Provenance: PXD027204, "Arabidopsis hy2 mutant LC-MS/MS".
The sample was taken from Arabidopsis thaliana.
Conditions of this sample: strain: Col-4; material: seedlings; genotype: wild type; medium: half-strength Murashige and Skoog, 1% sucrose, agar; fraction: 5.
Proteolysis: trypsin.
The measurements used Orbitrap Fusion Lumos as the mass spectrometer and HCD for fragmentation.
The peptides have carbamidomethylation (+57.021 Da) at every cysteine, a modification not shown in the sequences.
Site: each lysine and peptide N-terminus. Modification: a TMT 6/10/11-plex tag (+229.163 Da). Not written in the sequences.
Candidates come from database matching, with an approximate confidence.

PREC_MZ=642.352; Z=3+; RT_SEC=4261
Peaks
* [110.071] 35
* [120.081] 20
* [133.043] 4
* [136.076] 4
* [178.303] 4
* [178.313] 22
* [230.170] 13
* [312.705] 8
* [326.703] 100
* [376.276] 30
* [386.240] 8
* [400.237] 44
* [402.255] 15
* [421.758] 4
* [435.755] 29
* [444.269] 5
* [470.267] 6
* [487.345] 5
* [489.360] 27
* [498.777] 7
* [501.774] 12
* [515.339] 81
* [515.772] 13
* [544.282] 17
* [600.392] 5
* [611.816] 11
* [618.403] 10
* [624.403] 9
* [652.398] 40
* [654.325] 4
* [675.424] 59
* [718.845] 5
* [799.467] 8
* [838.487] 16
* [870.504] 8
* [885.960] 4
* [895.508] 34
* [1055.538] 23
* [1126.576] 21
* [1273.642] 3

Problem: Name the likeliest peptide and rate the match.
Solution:
#1 TALHFACGYGELK (prob. 99%)

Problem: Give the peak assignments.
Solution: 110.071: Imm-H | 120.081: Imm-F | 133.043: Imm-C(cam) | 136.076: Imm-Y | 230.170: intact tag | 326.703: b(4)++ | 376.276: y(1) | 400.237: b(5)++ | 402.255: b(2) | 435.755: b(6)++ | 487.345: a(3) | 489.360: y(2) | 515.339: b(3) | 515.772: b(7)++ | 544.282: b(8)++ | 600.392: y(3)-H2O | 618.403: y(3) | 624.403: a(4) | 652.398: b(4) | 654.325: b(10)++ | 675.424: y(4) | 718.845: b(11)++ | 799.467: b(5) | 838.487: y(5) | 870.504: b(6) | 895.508: y(6) | 1055.538: y(7) | 1126.576: y(8) | 1273.642: y(9)

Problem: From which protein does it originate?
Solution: Ankyrin repeat domain-containing protein 2A (AKR2A, Q9SAR5), residues 253 to 265 (not unique: other genes encoding it, 2).

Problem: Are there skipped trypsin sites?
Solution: None present.